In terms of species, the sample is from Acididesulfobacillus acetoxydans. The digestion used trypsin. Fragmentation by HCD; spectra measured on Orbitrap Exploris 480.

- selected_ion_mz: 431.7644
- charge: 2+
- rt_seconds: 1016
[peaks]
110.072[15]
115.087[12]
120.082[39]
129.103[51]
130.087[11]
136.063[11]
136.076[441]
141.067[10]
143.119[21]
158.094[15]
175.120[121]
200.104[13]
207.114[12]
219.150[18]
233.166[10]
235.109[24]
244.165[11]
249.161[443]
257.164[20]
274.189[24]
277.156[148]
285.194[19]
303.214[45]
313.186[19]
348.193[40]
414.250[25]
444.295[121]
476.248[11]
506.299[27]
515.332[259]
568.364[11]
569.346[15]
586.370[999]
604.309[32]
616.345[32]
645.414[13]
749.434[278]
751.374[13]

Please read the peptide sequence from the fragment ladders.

Neutral mass 861.514 Da (precursor m/z 431.7644, 2+).

y fragments, read from the C-terminus, starting with one water and one proton (19.018):
y1 175.120: +156.102 = R
y2 274.189: +99.069 = V
y4 444.295: +170.106 = a gap, perhaps A + V, or G + L/I
y5 515.332: +71.037 = A
y6 586.370: +71.038 = A
y7 749.434: +163.064 = Y
Taking the last y ion from MH+ leaves 113.09 = L/I

b series from the N-terminal end, starting value H+ (1.007):
b2 277.156: +276.149 = a gap, perhaps L/I + Y
b3 348.193: +71.037 = A
b ion 476.248: +128.055 = a gap, perhaps Q, or A + G
Last b ion to whole peptide (MH+, less water): 368.26 = an open gap

Across the two ladders, b 476.248 to the complement of y 444.295: 57.01 = G
Across the two ladders, b 476.248 to the complement of y 274.189: 113.09 = L/I

matched_peptide = LYAAGIVR; calculated_mass = 861.507 Da. Telling L from I takes more than these masses.

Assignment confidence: firm
Ions assigned: y1 (175.120); y2 (274.189); y4 (444.295); y5 (515.332); y6 (586.370); y7 (749.434); b2 (277.156); b3 (348.193); b5 (476.248); y1-NH3 (158.094); y2-NH3 (257.164); y6-NH3 (569.346); a2 (249.161); internal-AAG (200.104); internal-YA-CO (207.114); internal-YA (235.109); internal-AAGI (313.186); immonium Y (136.076)